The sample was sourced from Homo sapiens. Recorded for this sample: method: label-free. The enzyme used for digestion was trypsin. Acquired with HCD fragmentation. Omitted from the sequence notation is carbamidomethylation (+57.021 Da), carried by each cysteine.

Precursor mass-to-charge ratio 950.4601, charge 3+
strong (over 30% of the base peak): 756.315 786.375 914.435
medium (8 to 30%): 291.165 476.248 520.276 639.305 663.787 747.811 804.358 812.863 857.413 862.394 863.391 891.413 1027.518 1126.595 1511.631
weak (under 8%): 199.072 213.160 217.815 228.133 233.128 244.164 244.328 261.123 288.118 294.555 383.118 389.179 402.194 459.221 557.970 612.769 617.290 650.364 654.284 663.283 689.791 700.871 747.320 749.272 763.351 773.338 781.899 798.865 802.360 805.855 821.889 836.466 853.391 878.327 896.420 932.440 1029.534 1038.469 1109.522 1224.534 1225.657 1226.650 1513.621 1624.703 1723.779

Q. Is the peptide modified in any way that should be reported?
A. Yes, the following: oxidation on M9.

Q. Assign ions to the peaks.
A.
y9: 914.44
b14++: 756.32
y7: 786.38
y10: 1027.52
y11: 1126.60
y8: 857.41
y5: 476.25
b15++: 812.86
y6: 639.31
y3: 291.17
b8: 891.41
b14: 1511.63
b15-NH3++: 804.36
b16++: 862.39
b12++ 13C: 663.79
b14-NH3++: 747.81
b4: 520.28
b12++: 663.28
b9: 1038.47
b16: 1723.78
b15: 1624.70
b3-H2O: 389.18
y12: 1225.66
b16-H2O++: 853.39
b5-NH3: 617.29
b7-H2O: 802.36
y9-H2O: 896.42
y4-NH3: 402.19
int ADT: 288.12
b12-H2O++: 654.28
b14-H2O++: 747.32
b11: 1224.53
b11++: 612.77
b13-H2O++: 689.79
b6: 763.35
int LV: 213.16
y5-NH3: 459.22
int LN: 228.13

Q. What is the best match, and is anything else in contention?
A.
#1 KDYLNEGAM[+15.9949]ADTADLVVLGAFYGQGSK (0.99)

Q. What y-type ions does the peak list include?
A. y3, y5, y6, y7, y8, y9, y10, y11 and y12.

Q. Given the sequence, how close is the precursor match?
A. The expected m/z is 950.4603, making the error -0.2 ppm.

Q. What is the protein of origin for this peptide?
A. DNA ligase 3 (LIG3, P49916), residues 678 to 704.

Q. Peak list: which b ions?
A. b4, b6, b8, b9, b11, b12, b14, b15 and b16.